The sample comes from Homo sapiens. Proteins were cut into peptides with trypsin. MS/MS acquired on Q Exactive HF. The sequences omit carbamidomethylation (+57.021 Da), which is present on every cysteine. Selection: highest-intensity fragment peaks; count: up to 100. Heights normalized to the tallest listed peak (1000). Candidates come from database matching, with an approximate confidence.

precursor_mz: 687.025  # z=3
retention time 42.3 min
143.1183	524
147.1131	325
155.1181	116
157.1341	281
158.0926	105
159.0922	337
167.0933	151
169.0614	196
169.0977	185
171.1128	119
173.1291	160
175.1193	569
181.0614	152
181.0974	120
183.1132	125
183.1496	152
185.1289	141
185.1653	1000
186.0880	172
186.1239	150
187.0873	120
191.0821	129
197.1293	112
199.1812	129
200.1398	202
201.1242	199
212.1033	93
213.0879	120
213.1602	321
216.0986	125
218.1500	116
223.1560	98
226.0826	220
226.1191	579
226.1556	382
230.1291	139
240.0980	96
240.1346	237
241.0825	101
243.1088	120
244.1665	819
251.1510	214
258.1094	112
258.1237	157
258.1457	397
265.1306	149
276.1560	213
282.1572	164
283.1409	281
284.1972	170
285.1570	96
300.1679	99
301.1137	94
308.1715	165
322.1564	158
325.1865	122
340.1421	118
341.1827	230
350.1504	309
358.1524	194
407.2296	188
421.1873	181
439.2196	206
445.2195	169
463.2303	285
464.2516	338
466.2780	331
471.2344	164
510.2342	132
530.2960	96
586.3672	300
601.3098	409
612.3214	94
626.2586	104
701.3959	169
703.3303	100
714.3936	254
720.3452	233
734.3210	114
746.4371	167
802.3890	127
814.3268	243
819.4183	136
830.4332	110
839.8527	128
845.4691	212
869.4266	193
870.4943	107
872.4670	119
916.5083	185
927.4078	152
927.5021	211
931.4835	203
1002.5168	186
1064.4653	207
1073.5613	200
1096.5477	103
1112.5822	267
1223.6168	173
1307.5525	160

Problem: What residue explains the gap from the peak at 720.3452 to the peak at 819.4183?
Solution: Gap 99.0731: valine (V), residue mass 99.0684.

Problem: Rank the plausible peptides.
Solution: GNKYWAVQGQNVLHGYPK - very high

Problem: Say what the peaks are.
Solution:
mz,ion
244.1665,y(2)+
601.3098,y(5)+
226.1556,y(2)-H2O+
464.2516,y(4)+
159.0922,imm. W
147.1131,y(1)+
463.2303,b(4)+
283.1409,b(3)-NH3+
1112.5822,y(10)+
714.3936,y(6)+
720.3452,b(6)+
927.5021,y(8)+
358.1524,internal-HGY
407.2296,y(3)+
421.1873,internal-YWA
1223.6168,y(11)-NH3+
445.2195,b(4)-H2O+
308.1715,internal-LHG
471.2344,internal-LHGY
282.1572,b(3)-H2O+
819.4183,b(7)+
802.3890,b(7)-NH3+
300.1679,b(3)+
285.1570,internal-VQG
Apparently also in the isolation window: VLAVNQENEHLMEDYEK/3 at m/z 687.66, with b(2)+ 213.1602, y(2)+ 276.1560, b(3)+ 284.1972, y(3)+ 439.2196, y(6)+ 814.3268, y(7)+ 927.4078, y(10)+ 1307.5525